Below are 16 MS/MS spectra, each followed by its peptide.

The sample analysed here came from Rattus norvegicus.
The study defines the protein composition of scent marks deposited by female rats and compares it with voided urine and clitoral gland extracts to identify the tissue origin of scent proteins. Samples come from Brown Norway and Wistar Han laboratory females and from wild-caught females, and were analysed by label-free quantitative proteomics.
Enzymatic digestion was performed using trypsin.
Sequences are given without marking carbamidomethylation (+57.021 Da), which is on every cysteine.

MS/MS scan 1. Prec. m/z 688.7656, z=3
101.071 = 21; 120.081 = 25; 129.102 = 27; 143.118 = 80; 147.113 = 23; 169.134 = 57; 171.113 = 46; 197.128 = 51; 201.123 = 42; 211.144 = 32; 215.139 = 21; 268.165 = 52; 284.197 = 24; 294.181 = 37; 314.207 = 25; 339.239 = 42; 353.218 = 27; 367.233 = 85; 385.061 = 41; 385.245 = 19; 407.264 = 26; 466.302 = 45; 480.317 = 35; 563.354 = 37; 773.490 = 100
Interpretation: GILTVIIPVGSQLPLGVIFK
Match confidence: 0.90
Chemical formula: C100H170N22O24
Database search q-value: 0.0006
Protein's organism: Rattus norvegicus
Observed mass: 2063.275 Da
Residues the ladder does not order: G1-I2, V5-L13, P14-L15, G16-V17
Fragment assignments: {"147.113": "y1", "294.181": "y2", "407.264": "y3", "563.354": "y5", "773.490": "y7", "171.113": "b2", "284.197": "b3", "385.245": "b4", "129.102": "y1-H2O", "367.233": "b4-H2O", "466.302": "b5-H2O", "143.118": "a2", "169.134": "int. PV-CO", "197.128": "int. PV", "201.123": "int. TV", "211.144": "int. IP", "215.139": "int. LT", "268.165": "int. PLG", "314.207": "int. LTV", "480.317": "int. PLGVI", "101.071": "immonium Q", "120.081": "immonium F"}

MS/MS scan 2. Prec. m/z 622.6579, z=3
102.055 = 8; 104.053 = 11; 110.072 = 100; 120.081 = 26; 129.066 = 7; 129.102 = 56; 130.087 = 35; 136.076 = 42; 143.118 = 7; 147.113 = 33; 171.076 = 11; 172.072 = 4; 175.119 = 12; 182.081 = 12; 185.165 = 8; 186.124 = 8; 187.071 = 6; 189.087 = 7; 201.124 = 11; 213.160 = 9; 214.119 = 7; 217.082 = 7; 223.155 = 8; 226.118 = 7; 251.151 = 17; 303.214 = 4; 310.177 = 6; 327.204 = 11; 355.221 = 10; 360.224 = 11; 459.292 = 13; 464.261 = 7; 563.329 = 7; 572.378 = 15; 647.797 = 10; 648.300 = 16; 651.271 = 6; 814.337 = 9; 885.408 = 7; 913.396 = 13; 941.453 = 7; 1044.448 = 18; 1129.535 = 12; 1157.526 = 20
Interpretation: TDYDRYVMIHLVNVK
Match confidence: 0.99
Chemical formula: C84H132N22O24S
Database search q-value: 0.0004
Protein's organism: Rattus norvegicus
Observed mass: 1864.952 Da
Residues the ladder does not order: T1-D2, Y3-R5, N13-V14
Fragment assignments: {"147.113": "y1", "360.224": "y3", "459.292": "y4", "572.378": "y5", "355.221": "y6 2+", "217.082": "b2", "651.271": "b5", "814.337": "b6", "913.396": "b7", "1044.448": "b8", "1157.526": "b9", "647.797": "b10 2+", "129.102": "y1-H2O", "130.087": "y1-NH3", "189.087": "a2", "885.408": "a7", "1129.535": "a9", "185.165": "int. LV-CO", "186.124": "int. VN-CO", "213.160": "int. LV", "214.119": "int. VN", "223.155": "int. IH-CO", "251.151": "int. IH", "327.204": "int. LVN", "464.261": "int. HLVN", "104.053": "immonium M", "110.072": "immonium H", "136.076": "immonium Y"}

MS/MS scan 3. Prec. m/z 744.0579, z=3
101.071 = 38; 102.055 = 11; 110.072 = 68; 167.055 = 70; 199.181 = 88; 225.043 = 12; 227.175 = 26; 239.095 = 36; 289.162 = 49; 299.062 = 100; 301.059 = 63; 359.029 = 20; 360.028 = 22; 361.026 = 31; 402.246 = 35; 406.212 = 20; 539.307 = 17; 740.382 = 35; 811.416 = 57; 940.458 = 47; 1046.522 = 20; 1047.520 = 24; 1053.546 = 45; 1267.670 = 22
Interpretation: LLQDAGHEVTILEASNHIGGR
Match confidence: 0.90
Chemical formula: C95H156N30O32
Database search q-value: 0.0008
Protein's organism: Rattus norvegicus
Observed mass: 2229.152 Da
Residues the ladder does not order: Q3-V9, T10-I11, S15-N16, G19-R21
Fragment assignments: {"289.162": "y3", "402.246": "y4", "539.307": "y5", "740.382": "y7", "811.416": "y8", "406.212": "y8 2+", "940.458": "y9", "1053.546": "y10", "1267.670": "y12", "227.175": "b2", "1046.522": "b10-H2O", "1047.520": "b10-NH3", "199.181": "a2", "101.071": "immonium Q", "102.055": "immonium E", "110.072": "immonium H"}

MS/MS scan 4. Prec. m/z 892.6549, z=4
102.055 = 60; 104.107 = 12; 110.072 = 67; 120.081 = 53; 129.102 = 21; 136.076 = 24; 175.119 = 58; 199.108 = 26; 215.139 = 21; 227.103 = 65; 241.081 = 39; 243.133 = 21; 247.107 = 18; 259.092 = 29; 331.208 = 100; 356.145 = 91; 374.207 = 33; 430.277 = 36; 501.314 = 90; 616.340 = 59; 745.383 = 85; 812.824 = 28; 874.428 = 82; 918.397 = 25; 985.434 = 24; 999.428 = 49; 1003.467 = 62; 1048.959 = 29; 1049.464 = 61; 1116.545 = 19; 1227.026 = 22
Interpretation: YTFPGHFTDSCSSHPLYVPEELEEEDAVGVR
Match confidence: 0.90
Chemical formula: C158H227N39O54S
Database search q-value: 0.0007
Observed mass: 3566.590 Da
Residues the ladder does not order: Y1-H14, P15-Y17, P19-E21, G29-V30
Fragment assignments: {"175.119": "y1", "331.208": "y3", "430.277": "y4", "501.314": "y5", "616.340": "y6", "745.383": "y7", "874.428": "y8", "1003.467": "y9", "1116.545": "y10", "812.824": "b14 2+", "999.428": "b17 2+", "1048.959": "b18 2+", "247.107": "b2-H2O", "199.108": "int. PE-CO", "215.139": "int. EL-CO", "227.103": "int. PE", "241.081": "int. EE-H2O", "243.133": "int. EL", "259.092": "int. EE", "356.145": "int. PEE", "374.207": "int. PLY", "102.055": "immonium E", "110.072": "immonium H", "120.081": "immonium F", "136.076": "immonium Y", "1049.464": "b18 2+ iso1"}

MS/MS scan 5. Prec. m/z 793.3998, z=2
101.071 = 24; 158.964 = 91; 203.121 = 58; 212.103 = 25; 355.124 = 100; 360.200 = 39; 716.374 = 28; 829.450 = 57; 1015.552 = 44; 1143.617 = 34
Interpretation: QENAQSVLQIDNAR
Match confidence: 0.90
Chemical formula: C64H108N22O25
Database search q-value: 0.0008
Observed mass: 1584.785 Da
Residues the ladder does not order: Q1-A4, S6-V7, Q9-D11, N12-R14
Fragment assignments: {"360.200": "y3", "716.374": "y6", "829.450": "y7", "1015.552": "y9", "1143.617": "y10", "355.124": "b3-NH3", "101.071": "a1"}

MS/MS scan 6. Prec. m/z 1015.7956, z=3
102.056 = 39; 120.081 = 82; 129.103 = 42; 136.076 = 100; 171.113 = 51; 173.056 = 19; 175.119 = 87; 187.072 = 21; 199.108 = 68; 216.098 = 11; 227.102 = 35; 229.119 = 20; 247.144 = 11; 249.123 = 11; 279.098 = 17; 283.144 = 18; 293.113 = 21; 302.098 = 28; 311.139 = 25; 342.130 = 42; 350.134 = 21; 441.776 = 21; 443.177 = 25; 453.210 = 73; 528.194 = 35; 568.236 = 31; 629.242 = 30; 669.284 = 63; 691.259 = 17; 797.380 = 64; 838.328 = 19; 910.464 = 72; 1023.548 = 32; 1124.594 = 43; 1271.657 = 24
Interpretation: TPEDGEYFVEYDGGNTFTILKTDYDR
Match confidence: 0.90
Chemical formula: C136H193N31O49
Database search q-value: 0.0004
Observed mass: 3044.365 Da
Residues the ladder does not order: T1-P2, E3-D4, G5-E6, Y7-T16, Y24-D25
Fragment assignments: {"175.119": "y1", "453.210": "y3", "568.236": "y4", "669.284": "y5", "797.380": "y6", "910.464": "y7", "1023.548": "y8", "1124.594": "y9", "1271.657": "y10", "199.108": "b2", "443.177": "b4", "629.242": "b6", "171.113": "a2", "173.056": "int. DG", "187.072": "int. GE", "216.098": "int. NT", "227.102": "int. PE", "229.119": "int. VE", "247.144": "int. FV", "249.123": "int. TF", "279.098": "int. YD", "283.144": "int. YF-CO", "293.113": "int. EY", "302.098": "int. EDG", "311.139": "int. YF", "342.130": "int. PED", "350.134": "int. GEY", "528.194": "int. PEDGE", "691.259": "int. PEDGEY", "102.056": "immonium E", "120.081": "immonium F", "136.076": "immonium Y"}

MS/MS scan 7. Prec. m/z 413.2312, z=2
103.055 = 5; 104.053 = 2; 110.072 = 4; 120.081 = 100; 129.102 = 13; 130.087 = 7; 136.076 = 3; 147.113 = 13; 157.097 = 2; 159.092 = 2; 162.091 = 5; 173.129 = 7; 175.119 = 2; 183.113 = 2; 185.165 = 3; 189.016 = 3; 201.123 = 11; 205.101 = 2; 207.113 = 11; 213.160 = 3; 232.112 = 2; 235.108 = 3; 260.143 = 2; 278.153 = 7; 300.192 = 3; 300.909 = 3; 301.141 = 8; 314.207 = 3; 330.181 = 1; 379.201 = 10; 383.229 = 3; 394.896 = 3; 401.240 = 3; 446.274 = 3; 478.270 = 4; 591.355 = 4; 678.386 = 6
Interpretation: FSLVTMK
Match confidence: 0.99
Chemical formula: C38H64N8O10S
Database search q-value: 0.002
Observed mass: 824.448 Da
Residues the ladder does not order: none
Fragment assignments: {"147.113": "y1", "278.153": "y2", "379.201": "y3", "478.270": "y4", "591.355": "y5", "678.386": "y6", "235.108": "b2", "129.102": "y1-H2O", "130.087": "y1-NH3", "260.143": "y2-H2O", "330.181": "b3-H2O", "207.113": "a2", "173.129": "int. SL-CO", "183.113": "int. SL-H2O", "185.165": "int. LV-CO", "201.123": "int. SL", "213.160": "int. LV", "300.192": "int. SLV", "314.207": "int. LVT", "401.240": "int. SLVT", "104.053": "immonium M", "120.081": "immonium F"}

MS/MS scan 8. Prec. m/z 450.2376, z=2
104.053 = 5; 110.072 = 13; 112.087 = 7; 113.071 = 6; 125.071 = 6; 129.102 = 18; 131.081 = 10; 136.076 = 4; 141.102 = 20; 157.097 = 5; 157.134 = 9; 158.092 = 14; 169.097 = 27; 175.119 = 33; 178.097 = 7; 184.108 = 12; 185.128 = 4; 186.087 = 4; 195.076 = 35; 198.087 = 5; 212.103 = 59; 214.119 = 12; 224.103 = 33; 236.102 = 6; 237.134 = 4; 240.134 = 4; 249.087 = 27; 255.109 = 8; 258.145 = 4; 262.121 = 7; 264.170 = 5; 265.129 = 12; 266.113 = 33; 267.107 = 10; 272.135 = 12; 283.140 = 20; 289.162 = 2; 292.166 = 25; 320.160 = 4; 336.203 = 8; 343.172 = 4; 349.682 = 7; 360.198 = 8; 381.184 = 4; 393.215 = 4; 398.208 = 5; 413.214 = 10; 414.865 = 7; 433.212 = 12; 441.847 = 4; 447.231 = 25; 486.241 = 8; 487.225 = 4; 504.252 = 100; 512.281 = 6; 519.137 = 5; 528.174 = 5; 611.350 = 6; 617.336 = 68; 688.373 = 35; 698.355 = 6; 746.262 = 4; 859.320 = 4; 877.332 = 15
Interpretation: NPALGSANR
Match confidence: 0.99
Chemical formula: C36H62N14O13
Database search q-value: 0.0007
Protein's organism: Rattus norvegicus
Observed mass: 898.461 Da
Residues the ladder does not order: none
Fragment assignments: {"175.119": "y1", "289.162": "y2", "360.198": "y3", "447.231": "y4", "504.252": "y5", "617.336": "y6", "688.373": "y7", "393.215": "y8 2+", "212.103": "b2", "283.140": "b3", "158.092": "y1-NH3", "272.135": "y2-NH3", "343.172": "y3-NH3", "486.241": "y5-H2O", "487.225": "y5-NH3", "195.076": "b2-NH3", "265.129": "b3-H2O", "266.113": "b3-NH3", "184.108": "a2", "141.102": "int. PA-CO", "157.134": "int. AL-CO", "169.097": "int. PA", "185.128": "int. AL", "186.087": "int. AN", "240.134": "int. LGS-H2O", "258.145": "int. LGS", "112.087": "immonium R-NH3"}

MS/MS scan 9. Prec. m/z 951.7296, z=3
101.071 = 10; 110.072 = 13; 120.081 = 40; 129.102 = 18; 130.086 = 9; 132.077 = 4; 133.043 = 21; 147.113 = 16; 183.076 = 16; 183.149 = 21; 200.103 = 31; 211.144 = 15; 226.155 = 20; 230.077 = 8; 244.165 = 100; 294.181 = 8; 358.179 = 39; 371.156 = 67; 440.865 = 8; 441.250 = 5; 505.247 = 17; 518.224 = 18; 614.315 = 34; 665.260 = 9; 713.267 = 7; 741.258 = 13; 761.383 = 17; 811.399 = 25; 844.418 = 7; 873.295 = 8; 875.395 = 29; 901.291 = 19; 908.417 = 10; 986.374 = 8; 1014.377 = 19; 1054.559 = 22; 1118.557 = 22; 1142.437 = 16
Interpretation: AQCDEHCIQGDNCFPIM(+15.99)FPTGDPK
Match confidence: 0.90
Chemical formula: C119H177N33O41S4
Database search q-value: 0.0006
Protein's organism: Rattus norvegicus
Observed mass: 2852.167 Da
Residues the ladder does not order: A1-Q2, C3-H6, G10-F14, P15-I16, P19-D22
Fragment assignments: {"147.113": "y1", "244.165": "y2", "614.315": "y6", "761.383": "y7", "908.417": "y8", "1118.557": "y10", "200.103": "b2", "741.258": "b6", "901.291": "b7", "1014.377": "b8", "1142.437": "b9", "129.102": "y1-H2O", "130.086": "y1-NH3", "226.155": "y2-H2O", "844.418": "y8-CH4SO", "1054.559": "y10-CH4SO", "183.076": "b2-NH3", "713.267": "a6", "873.295": "a7", "183.149": "int. PI-CO", "211.144": "int. PI", "230.077": "int. DN", "358.179": "int. PIM(+15.99)", "371.156": "int. PTGD", "505.247": "int. FPIM(+15.99)", "101.071": "immonium Q", "110.072": "immonium H", "120.081": "immonium F", "133.043": "immonium C(cam)"}

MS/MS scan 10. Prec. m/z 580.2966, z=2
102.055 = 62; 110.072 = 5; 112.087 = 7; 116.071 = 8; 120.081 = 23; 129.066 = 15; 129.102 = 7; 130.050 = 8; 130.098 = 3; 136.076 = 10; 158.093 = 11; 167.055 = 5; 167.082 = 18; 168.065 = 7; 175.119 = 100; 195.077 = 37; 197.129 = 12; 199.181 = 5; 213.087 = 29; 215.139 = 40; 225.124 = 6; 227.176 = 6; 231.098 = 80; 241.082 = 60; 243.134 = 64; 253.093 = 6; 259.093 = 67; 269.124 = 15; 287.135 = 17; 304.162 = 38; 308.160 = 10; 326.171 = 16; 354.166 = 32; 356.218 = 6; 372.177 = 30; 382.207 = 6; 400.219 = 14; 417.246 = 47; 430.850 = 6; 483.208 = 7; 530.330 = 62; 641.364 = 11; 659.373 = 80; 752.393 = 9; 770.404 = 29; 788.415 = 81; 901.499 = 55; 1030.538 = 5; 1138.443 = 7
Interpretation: EELEELLER
Match confidence: 0.99
Chemical formula: C49H82N12O20
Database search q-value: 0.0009
Observed mass: 1158.579 Da
Residues the ladder does not order: none
Fragment assignments: {"175.119": "y1", "304.162": "y2", "417.246": "y3", "530.330": "y4", "659.373": "y5", "788.415": "y6", "901.499": "y7", "1030.538": "y8", "259.093": "b2", "372.177": "b3", "158.093": "y1-NH3", "287.135": "y2-NH3", "400.219": "y3-NH3", "641.364": "y5-H2O", "770.404": "y6-H2O", "241.082": "b2-H2O", "354.166": "b3-H2O", "483.208": "b4-H2O", "102.055": "a1", "231.098": "a2", "199.181": "int. LL-CO", "215.139": "int. EL-CO", "225.124": "int. EL-H2O", "227.176": "int. LL", "243.134": "int. EL", "356.218": "int. ELL", "112.087": "immonium R-NH3"}

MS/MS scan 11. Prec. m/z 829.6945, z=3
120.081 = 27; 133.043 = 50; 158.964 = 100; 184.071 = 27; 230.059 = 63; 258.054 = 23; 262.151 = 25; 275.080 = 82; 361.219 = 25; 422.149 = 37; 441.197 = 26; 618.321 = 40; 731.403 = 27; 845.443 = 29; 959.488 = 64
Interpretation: CNFYDNKDPDCVNNLQEVSR
Match confidence: 0.90
Chemical formula: C102H155N31O38S2
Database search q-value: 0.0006
Observed mass: 2486.062 Da
Residues the ladder does not order: C1-N2, Y4-V12, Q16-E17, S19-R20
Fragment assignments: {"262.151": "y2", "361.219": "y3", "618.321": "y5", "731.403": "y6", "845.443": "y7", "959.488": "y8", "275.080": "b2", "422.149": "b3", "258.054": "b2-NH3", "133.043": "a1", "120.081": "immonium F"}

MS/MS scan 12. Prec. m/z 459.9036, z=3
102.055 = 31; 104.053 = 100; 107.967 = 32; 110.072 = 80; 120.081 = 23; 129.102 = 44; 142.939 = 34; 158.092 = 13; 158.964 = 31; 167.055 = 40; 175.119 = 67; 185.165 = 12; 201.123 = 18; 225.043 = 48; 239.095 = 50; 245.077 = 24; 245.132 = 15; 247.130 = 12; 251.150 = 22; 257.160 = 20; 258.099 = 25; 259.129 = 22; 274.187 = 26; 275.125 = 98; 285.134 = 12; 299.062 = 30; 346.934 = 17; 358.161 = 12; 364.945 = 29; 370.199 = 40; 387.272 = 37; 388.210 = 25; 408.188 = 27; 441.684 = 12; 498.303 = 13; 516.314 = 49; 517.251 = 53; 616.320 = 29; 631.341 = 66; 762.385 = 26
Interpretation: HHLEVMDELVR
Match confidence: 0.99
Chemical formula: C59H96N18O18S
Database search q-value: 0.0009
Protein's organism: Rattus norvegicus
Observed mass: 1376.689 Da
Residues the ladder does not order: none
Fragment assignments: {"175.119": "y1", "274.187": "y2", "387.272": "y3", "516.314": "y4", "631.341": "y5", "762.385": "y6", "275.125": "b2", "388.210": "b3", "517.251": "b4", "259.129": "b4 2+", "616.320": "b5", "158.092": "y1-NH3", "257.160": "y2-NH3", "498.303": "y4-H2O", "370.199": "b3-H2O", "247.130": "a2", "245.077": "int. DE", "251.150": "int. HL", "358.161": "int. DEL", "102.055": "immonium E", "104.053": "immonium M", "110.072": "immonium H"}

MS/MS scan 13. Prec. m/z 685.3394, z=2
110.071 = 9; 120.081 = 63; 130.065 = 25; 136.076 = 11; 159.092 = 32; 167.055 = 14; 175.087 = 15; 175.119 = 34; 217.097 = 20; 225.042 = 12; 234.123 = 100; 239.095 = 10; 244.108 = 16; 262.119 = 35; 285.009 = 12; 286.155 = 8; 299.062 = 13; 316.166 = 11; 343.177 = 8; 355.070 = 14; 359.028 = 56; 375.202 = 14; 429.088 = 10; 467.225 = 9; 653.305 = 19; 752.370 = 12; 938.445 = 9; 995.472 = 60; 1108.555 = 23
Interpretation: NFIGWVWYER
Match confidence: 0.99
Chemical formula: C68H88N16O15
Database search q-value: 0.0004
Protein's organism: Rattus norvegicus
Observed mass: 1368.664 Da
Residues the ladder does not order: N1-F2, Y8-E9
Fragment assignments: {"175.119": "y1", "467.225": "y3", "653.305": "y4", "752.370": "y5", "938.445": "y6", "995.472": "y7", "1108.555": "y8", "262.119": "b2", "375.202": "b3", "244.108": "b2-H2O", "234.123": "a2", "286.155": "int. WV", "343.177": "int. GWV", "120.081": "immonium F", "136.076": "immonium Y", "159.092": "immonium W"}

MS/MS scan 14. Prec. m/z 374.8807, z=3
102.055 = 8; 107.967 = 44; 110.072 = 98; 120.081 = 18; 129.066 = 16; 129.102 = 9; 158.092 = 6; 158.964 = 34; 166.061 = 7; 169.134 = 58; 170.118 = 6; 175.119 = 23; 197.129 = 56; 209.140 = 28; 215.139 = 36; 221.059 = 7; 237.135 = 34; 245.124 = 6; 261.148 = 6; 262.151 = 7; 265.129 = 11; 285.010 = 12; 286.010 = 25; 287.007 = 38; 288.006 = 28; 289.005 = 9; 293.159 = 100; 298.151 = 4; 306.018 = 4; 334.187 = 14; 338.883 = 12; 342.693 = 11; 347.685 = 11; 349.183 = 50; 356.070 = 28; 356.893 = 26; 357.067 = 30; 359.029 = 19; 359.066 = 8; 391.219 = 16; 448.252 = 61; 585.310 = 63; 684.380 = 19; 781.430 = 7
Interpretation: EIVPVHVSSR
Match confidence: 0.99
Chemical formula: C49H83N15O15
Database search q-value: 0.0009
Observed mass: 1121.620 Da
Residues the ladder does not order: E1-V3
Fragment assignments: {"175.119": "y1", "262.151": "y2", "349.183": "y3", "448.252": "y4", "585.310": "y5", "293.159": "y5 2+", "684.380": "y6", "342.693": "y6 2+", "781.430": "y7", "391.219": "y7 2+", "261.148": "y7 3+", "158.092": "y1-NH3", "245.124": "y2-NH3", "102.055": "a1", "215.139": "a2", "169.134": "int. VP-CO", "197.129": "int. VP", "209.140": "int. VH-CO", "237.135": "int. VH", "334.187": "int. PVH", "110.072": "immonium H"}

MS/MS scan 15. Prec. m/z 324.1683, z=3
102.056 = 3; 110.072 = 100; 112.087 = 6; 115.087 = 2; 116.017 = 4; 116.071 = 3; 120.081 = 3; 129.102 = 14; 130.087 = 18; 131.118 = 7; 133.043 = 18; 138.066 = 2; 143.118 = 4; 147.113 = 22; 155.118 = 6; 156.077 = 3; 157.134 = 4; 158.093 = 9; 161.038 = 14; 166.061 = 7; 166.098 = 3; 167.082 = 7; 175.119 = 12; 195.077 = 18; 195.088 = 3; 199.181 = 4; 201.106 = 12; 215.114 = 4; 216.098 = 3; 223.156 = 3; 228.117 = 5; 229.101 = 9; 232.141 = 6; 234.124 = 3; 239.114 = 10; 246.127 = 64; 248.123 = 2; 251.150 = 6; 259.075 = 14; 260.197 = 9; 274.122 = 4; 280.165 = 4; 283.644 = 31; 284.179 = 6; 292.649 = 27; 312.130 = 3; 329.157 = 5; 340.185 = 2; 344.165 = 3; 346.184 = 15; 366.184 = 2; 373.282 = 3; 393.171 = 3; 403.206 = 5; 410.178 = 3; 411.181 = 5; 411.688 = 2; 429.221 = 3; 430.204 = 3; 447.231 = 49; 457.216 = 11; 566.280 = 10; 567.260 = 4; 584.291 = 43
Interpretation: ICIHTNGR
Match confidence: 0.99
Chemical formula: C39H67N15O12S
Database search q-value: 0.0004
Observed mass: 969.483 Da
Residues the ladder does not order: I1-C2
Fragment assignments: {"175.119": "y1", "232.141": "y2", "346.184": "y3", "447.231": "y4", "584.291": "y5", "292.649": "y5 2+", "274.122": "b2", "158.093": "y1-NH3", "215.114": "y2-NH3", "329.157": "y3-NH3", "429.221": "y4-H2O", "430.204": "y4-NH3", "566.280": "y5-H2O", "567.260": "y5-NH3", "283.644": "y5-H2O 2+", "340.185": "y6-H2O 2+", "246.127": "a2", "216.098": "int. TN", "223.156": "int. IH-CO", "239.114": "int. HT", "251.150": "int. IH", "410.178": "int. HTNG", "411.181": "int. CIH", "110.072": "immonium H", "112.087": "immonium R-NH3", "133.043": "immonium C(cam)"}

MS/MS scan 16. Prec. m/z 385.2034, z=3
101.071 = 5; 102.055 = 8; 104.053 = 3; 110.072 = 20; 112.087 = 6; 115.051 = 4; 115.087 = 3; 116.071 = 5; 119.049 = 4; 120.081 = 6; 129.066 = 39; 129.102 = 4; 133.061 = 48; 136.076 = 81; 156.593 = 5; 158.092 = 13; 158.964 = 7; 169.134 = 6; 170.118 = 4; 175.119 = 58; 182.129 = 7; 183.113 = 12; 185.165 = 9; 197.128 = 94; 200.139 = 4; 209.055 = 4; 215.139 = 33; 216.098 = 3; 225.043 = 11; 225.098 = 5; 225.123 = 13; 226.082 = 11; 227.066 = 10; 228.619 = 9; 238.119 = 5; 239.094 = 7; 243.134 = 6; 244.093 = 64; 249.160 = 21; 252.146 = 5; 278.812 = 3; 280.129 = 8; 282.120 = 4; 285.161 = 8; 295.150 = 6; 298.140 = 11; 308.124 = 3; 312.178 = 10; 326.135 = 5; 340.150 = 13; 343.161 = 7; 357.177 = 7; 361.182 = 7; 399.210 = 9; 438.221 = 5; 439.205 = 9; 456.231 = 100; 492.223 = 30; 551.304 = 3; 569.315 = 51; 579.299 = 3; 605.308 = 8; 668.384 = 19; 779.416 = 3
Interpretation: EIDQVIGSHR
Match confidence: 0.99
Chemical formula: C48H80N16O17
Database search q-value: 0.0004
Observed mass: 1152.588 Da
Residues the ladder does not order: E1-I2, D3-Q4
Fragment assignments: {"175.119": "y1", "312.178": "y2", "156.593": "y2 2+", "399.210": "y3", "456.231": "y4", "228.619": "y4 2+", "569.315": "y5", "285.161": "y5 2+", "668.384": "y6", "243.134": "b2", "158.092": "y1-NH3", "295.150": "y2-NH3", "438.221": "y4-H2O", "439.205": "y4-NH3", "551.304": "y5-H2O", "779.416": "y7-NH3", "225.123": "b2-H2O", "340.150": "b3-H2O", "102.055": "a1", "215.139": "a2", "216.098": "int. DQ-CO", "225.098": "int. SH", "244.093": "int. DQ", "282.120": "int. GSH", "343.161": "int. DQV", "357.177": "int. IDQ", "101.071": "immonium Q", "110.072": "immonium H", "112.087": "immonium R-NH3"}